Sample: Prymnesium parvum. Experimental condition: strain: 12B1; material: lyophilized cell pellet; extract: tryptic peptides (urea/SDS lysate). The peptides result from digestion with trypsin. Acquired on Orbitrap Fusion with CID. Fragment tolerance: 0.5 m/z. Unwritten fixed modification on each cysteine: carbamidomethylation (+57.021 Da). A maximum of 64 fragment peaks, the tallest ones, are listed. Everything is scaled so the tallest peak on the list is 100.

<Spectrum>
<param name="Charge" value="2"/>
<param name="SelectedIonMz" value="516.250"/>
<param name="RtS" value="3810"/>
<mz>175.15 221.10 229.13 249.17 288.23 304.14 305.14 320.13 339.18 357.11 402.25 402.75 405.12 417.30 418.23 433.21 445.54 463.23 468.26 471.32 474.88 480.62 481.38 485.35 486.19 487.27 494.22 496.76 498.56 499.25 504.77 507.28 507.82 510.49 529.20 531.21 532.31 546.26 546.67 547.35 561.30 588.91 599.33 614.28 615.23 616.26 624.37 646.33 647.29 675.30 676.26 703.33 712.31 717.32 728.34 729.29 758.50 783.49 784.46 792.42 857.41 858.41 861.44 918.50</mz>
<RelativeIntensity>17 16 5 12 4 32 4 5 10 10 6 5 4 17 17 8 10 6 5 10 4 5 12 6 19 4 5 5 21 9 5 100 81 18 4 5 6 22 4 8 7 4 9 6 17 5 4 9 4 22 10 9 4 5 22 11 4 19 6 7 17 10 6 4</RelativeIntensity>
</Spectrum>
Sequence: IDELQEER
Estimated confidence: high
Lower-ranked matches: n/a
PTMs: none
Chemical formula: C42H70N12O18
Calculated mass: 1030.4931 Da
Explained intensity: 34%
Bond coverage: 6 of 7
Organism: Prymnesium parvum
Stretches of unproven order: E3-L4
Peaks accounted for: {"175.15": "y1", "229.13": "b2", "304.14": "y2", "402.25": "y6 2+", "433.21": "y3", "471.32": "b4", "507.28": "prec-H2O 2+", "561.30": "y4", "599.33": "b5", "728.34": "b6", "729.29": "b6 isotope", "857.41": "b7", "858.41": "b7 isotope", "918.50": "y7"}